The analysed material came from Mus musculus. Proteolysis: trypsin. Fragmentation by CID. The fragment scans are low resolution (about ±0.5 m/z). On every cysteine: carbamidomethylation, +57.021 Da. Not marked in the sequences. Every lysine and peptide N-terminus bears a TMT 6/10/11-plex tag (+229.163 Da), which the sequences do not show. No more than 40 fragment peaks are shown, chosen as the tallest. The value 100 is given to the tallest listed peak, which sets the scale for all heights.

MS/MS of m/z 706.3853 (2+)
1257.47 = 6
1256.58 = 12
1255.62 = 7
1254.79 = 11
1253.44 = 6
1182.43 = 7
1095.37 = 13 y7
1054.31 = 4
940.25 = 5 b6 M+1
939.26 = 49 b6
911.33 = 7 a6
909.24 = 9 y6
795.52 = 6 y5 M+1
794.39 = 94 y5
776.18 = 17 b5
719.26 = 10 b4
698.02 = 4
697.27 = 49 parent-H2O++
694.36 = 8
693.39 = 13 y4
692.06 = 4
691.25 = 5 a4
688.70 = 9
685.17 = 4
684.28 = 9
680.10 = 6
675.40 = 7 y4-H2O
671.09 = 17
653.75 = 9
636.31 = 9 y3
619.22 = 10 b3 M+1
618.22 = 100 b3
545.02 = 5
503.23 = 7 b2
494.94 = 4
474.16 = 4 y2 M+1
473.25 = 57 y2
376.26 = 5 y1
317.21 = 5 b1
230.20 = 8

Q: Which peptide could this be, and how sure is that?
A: SWDTGYPK
Estimated probability: 0.99
Not ruled out: none found

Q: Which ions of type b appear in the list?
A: b1, b2, b3, b4, b5 and b6.

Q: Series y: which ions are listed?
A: y1, y2, y3, y4, y5, y6 and y7.

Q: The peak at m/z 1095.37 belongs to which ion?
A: The ion at m/z 1095.37 is y7, corresponding to the last 7 residues (WDTGYPK), charge 1+.